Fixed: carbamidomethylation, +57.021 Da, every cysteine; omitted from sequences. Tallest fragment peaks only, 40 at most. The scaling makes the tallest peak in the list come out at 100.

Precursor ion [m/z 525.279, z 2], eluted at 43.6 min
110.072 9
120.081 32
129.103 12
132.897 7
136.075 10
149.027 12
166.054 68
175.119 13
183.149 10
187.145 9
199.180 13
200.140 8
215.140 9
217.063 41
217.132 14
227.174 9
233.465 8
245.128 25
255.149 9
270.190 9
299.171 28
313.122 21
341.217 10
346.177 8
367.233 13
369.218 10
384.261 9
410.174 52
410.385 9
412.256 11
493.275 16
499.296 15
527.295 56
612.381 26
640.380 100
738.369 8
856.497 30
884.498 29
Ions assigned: {"y1 +M[Oxidation]": 166.054, "y2 +F": 313.122, "y3 +P": 410.174, "b2 +IR": 270.190, "b4 +QE": 527.295, "b5 +L": 640.380, "b6^2 +P": 369.218, "b7 +F": 884.498, "y3-CH4SO": 346.177, "b4-H2O^2": 255.149, "a4": 499.296, "a5": 612.381, "precursor-CH4SO^2": 493.275, "internal-PF-CO": 217.132, "internal-PF": 245.128, "immonium F": 120.081}
Top hit: IRQELPFM[Oxidation] - confident, 99%
Mods: oxidation on M8
Elemental formula: C47H76N12O13S
Intensity explained: 63%
Bonds covered: 5 of 7
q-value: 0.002
Observed mass: 1048.543 Da
Specificity: one end was not made by the enzyme

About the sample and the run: Source organism: Homo sapiens. Enzyme used for proteolysis: trypsin. The measurements used Q Exactive as the mass spectrometer and HCD for fragmentation.